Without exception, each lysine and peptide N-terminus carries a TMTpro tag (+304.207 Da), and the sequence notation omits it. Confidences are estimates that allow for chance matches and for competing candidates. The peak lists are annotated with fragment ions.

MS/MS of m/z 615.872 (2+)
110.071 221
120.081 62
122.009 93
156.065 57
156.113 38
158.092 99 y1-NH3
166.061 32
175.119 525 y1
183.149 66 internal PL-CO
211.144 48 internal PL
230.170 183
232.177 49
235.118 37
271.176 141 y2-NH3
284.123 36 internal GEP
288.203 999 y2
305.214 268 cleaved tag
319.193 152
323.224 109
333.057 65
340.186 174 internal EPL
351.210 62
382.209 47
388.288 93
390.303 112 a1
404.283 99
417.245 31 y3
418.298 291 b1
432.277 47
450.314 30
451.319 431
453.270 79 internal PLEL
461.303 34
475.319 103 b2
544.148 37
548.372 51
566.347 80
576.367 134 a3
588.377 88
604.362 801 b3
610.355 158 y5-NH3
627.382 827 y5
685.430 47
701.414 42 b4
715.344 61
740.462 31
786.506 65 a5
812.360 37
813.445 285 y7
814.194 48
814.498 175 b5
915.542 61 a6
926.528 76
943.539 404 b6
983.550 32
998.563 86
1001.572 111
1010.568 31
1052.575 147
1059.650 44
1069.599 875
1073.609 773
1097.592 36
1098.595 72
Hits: {"LGEPLELR": 0.99}
Formula: C49[13C]7H96N12[15N]2O16; Calculated mass: 1229.7304 Da; Intensity explained: 56%; Bonds covered: 7 of 7; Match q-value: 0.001; Taxon: Mus musculus

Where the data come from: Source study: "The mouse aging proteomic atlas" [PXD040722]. Biological source: Mus musculus. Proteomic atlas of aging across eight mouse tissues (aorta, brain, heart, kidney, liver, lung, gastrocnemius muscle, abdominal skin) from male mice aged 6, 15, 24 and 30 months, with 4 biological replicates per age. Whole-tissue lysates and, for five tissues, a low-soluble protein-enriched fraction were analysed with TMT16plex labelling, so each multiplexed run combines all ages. Recorded for this sample: strain: C57BL/6J; genotype: wild type; mixed in run: ages 6, 15, 24 and 30 months. Protein digestion was performed with trypsin. The mass spectrometer used for acquisition was Orbitrap Fusion Lumos.